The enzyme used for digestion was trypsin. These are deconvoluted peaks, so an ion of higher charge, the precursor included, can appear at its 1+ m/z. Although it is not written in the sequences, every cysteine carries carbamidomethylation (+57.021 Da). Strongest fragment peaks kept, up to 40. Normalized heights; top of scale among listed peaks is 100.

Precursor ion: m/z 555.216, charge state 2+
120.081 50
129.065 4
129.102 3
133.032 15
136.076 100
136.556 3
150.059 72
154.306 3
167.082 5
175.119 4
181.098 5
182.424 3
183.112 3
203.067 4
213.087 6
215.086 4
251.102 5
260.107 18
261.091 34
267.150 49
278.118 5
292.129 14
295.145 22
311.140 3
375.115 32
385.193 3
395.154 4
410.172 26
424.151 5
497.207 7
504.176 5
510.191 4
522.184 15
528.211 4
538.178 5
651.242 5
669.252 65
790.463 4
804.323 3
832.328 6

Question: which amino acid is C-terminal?
M (methionine).

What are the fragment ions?
120.081 → immonium F
136.076 → immonium Y
150.059 → y1
203.067 → DS internal
260.107 → y2-H2O
261.091 → y2-NH3
267.150 → a2
278.118 → y2
292.129 → YQ internal
295.145 → b2
375.115 → DSGD internal
410.172 → b3
424.151 → y3-NH3
497.207 → b4
651.242 → b6-H2O
669.252 → b6

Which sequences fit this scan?
FFDSGDYQM - very strong, 99%